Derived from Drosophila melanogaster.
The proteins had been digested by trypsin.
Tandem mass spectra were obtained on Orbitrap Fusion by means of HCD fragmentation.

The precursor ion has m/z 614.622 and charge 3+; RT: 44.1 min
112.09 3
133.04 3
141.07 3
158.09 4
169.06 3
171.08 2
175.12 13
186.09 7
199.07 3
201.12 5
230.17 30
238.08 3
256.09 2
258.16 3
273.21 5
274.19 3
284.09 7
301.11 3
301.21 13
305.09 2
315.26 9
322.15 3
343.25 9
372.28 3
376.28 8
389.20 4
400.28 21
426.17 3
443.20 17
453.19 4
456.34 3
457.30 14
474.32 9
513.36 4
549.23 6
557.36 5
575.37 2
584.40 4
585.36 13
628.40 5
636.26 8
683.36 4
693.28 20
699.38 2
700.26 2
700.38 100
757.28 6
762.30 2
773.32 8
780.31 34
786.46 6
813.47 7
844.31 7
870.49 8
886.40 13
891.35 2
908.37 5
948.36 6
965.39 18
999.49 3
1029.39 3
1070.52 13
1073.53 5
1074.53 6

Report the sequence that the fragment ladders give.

The precursor is at m/z 614.622, its charge is 3+, and its neutral mass is 1840.844 Da.

The y series is read from the C-terminus and starts from water plus a proton (19.018):
y1 175.12: +156.10 = R
y2 322.15: +147.03 = M(+15.99)
y3 453.19: +131.04 = M
y5 700.26: +247.07 = a gap (could be C(+57.02) + S, in either order)
y6 757.28: +57.02 = G
y7 844.31: +87.03 = S
y9 1029.39: +185.08 = a gap (could be A + N, or G + Q, in either order)
Remainder from the last y ion to MH+: 812.46 = residues not identified by this step

The b ions, taken from the N-terminus, build up from a proton (1.007):
b1 301.21: +300.20 = A with the terminal +229.16
b2 400.28: +99.07 = V
b3 457.30: +57.02 = G
b4 585.36: +128.06 = Q
b5 700.38: +115.02 = D
b6 813.47: +113.09 = L/I
b7 870.49: +57.02 = G

Given the precursor mass, the b ion at 870.49 and the y ion at 844.31 break bonds that are 128.06 apart: Q

These singly charged ions give only part of the sequence: (+229.16)-AVGQDLGQSG(247.07 Da)MM(+15.99)R. L is written for L/I.

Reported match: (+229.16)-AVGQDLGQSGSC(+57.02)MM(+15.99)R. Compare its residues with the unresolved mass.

Gap 247.07 -> SC(+57.02) (247.063)
Calculated mass 1840.843 Da; observed 1840.844 Da.

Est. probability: 0.85
Competing matches: (+229.16)-AVGQDLGQSGSC(+57.02)M(+15.99)MR (prob. 0.15)
Marked peaks for the first candidate:
| m/z | ion |
|---|---|
| 700.38 | b5 |
| 780.31 | y7-CH4SO |
| 230.17 | whole tag |
| 400.28 | b2 |
| 693.28 | y12^2+ |
| 965.39 | y9-CH4SO |
| 457.30 | b3 |
| 585.36 | b4 |
| 175.12 | y1 |
| 301.21 | b1 |
| 870.49 | b7 |
| 636.26 | y5-CH4SO |
| 844.31 | y7 |
| 186.09 | int. GQ |
| 813.47 | b6 |
| 757.28 | y6 |
| 549.23 | y4-CH4SO |
| 908.37 | y8-CH4SO |
| 273.21 | a1 |
| 557.36 | a4 |
| 389.20 | y3-CH4SO |
| 158.09 | y1-NH3 |
| 453.19 | y3 |
| 683.36 | b5-NH3 |
| 112.09 | immonium R-NH3 |
| 258.16 | y2-CH4SO |
| 372.28 | a2 |
| 301.11 | int. GQD |
| 133.04 | immonium C(cam) |
| 322.15 | y2 |
| 1029.39 | y9 |
| 700.26 | y5 |
| 305.09 | int. GSC(+57.02) |